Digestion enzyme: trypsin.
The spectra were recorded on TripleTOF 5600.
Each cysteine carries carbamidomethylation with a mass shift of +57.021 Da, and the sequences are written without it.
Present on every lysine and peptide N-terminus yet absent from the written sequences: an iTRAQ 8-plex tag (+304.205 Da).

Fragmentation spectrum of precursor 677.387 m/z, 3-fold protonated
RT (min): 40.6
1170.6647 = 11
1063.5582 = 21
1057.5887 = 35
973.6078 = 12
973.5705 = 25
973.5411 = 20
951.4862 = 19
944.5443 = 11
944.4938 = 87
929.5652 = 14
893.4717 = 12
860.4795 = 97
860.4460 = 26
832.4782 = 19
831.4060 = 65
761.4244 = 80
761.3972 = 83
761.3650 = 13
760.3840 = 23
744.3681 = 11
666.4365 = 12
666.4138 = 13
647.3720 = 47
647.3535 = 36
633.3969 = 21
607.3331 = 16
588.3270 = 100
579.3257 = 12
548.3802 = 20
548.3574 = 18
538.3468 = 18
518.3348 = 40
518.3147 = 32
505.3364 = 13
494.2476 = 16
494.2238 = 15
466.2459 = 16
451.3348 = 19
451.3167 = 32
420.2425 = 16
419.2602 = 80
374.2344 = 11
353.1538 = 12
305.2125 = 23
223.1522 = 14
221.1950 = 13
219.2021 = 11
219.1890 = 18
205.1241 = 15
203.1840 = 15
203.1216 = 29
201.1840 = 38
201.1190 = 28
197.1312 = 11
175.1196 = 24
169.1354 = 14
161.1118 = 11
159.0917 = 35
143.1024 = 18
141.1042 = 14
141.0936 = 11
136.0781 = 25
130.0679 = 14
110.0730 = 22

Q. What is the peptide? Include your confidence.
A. NVENVLILAGDHLYR
Probability correct: 99%

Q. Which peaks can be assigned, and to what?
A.
110.0730: H immonium
136.0781: Y immonium
175.1196: y1+
305.2125: tag ion
419.2602: b1+
518.3147: b2+
588.3270: y4+
647.3720: b3+
744.3681: b4-NH3+
760.3840: y6+
761.3972: b4+
831.4060: y7+
860.4795: b5+
944.4938: y8+
973.5705: b6+
1057.5887: y9+
1170.6647: y10+

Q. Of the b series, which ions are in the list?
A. b1, b2, b3, b4, b5 and b6.

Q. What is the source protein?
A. Glucose-1-phosphate adenylyltransferase (Ahy_A07g036278, A0A445CFS5), residues 210 to 224 (shared; other genes: 3).

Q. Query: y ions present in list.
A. y1, y4, y6, y7, y8, y9 and y10.